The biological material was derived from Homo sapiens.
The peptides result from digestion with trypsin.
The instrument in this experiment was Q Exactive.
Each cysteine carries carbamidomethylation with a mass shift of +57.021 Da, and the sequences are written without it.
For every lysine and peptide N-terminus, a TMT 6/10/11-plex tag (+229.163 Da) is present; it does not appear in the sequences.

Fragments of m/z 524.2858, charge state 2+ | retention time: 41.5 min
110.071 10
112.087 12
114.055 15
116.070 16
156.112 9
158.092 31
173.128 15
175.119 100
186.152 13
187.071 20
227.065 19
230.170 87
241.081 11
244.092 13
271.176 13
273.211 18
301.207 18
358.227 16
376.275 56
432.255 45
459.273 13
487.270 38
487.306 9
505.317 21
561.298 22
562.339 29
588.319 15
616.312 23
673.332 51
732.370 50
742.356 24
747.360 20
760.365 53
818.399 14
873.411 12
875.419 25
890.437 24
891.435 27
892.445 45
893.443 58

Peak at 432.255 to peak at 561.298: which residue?
Difference 129.043, in line with glutamate (E) (residue mass 129.043).

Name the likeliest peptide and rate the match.
AGEEGSIR (confidence 99%)

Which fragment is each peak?
112.087: imm(R-17)
158.092: y1-17
175.119: y1
187.071: internal GE
230.170: whole tag
271.176: y2-17
273.211: a1
301.207: b1
358.227: b2
432.255: y4
459.273: a3
487.270: b3
561.298: y5
588.319: a4
616.312: b4
673.332: b5
732.370: a6
742.356: b6-18
747.360: y7
760.365: b6

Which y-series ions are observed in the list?
y1, y4, y5 and y7.

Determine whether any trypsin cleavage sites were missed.
No site was missed.